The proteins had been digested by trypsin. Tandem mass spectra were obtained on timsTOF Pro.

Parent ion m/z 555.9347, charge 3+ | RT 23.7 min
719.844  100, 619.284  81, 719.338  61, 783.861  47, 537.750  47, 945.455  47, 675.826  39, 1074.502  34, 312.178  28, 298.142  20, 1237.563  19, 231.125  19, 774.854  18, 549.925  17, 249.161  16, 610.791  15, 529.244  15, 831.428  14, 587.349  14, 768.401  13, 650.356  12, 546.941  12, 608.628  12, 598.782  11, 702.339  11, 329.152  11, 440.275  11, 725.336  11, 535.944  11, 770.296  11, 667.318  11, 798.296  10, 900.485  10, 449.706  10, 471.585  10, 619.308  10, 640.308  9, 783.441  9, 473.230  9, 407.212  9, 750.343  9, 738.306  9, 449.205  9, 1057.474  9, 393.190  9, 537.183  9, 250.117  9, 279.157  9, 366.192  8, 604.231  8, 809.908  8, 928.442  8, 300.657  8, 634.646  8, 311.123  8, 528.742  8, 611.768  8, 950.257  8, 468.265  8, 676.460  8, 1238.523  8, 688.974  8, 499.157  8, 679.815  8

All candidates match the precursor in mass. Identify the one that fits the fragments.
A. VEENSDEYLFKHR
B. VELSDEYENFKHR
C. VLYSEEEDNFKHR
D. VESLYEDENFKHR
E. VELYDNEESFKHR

D, sequence VESLYEDENFKHR. Matched b and y ions: 5 for A, 7 for B, 8 for C, 12 for D and 5 for E.

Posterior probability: 99%
What each peak is: 312.178 -> y2 +HR | 440.275 -> y3 +K | 587.349 -> y4 +F | 945.455 -> y7 +DEN | 473.230 -> y7 2+ | 1074.502 -> y8 +E | 537.750 -> y8 2+ | 1237.563 -> y9 +Y | 619.284 -> y9 2+ | 675.826 -> y10 2+ +L | 719.338 -> y11 2+ +S | 783.861 -> y12 2+ +E | 928.442 -> y7-NH3 | 1057.474 -> y8-NH3 | 528.742 -> y8-H2O 2+ | 529.244 -> y8-NH3 2+ | 667.318 -> y10-NH3 2+ | 774.854 -> y12-H2O 2+ | 298.142 -> b3-H2O | 549.925 -> prec-H2O 3+ | 537.183 -> internal YEDE | 719.844 -> y11 2+ isotope